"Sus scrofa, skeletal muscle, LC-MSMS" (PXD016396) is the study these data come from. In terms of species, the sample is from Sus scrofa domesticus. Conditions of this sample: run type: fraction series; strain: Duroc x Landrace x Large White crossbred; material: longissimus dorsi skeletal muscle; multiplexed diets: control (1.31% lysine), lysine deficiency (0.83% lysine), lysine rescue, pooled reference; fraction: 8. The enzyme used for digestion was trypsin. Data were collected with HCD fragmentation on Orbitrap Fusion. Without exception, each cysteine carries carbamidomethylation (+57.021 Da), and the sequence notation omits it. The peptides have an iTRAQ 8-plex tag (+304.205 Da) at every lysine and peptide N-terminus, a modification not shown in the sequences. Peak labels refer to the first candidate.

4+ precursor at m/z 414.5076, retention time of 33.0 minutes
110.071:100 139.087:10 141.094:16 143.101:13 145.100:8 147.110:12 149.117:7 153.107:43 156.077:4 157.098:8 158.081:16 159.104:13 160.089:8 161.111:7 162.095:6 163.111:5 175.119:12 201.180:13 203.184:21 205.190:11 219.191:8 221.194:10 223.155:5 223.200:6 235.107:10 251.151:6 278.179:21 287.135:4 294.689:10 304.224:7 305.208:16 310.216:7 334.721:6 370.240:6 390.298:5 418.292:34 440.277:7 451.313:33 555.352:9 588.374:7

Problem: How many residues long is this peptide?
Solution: Peptide length = 9 residues.

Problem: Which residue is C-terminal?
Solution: Lysine (K)

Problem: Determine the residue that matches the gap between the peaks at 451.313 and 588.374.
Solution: The spacing comes out at 137.061. That corresponds to histidine (H), residue mass 137.059.

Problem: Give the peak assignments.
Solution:
  110.071 imm H
  418.292 b1
  451.313 y1
  278.179 b2++
  305.208 whole tag
  294.689 y2++
  555.352 b2
  588.374 y2
  370.240 b4++
  334.721 b3++
  390.298 a1
  287.135 int. AQS

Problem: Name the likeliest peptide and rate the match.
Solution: IHLAQSLHK
Certainty: 99%
Other possibilities: none in contention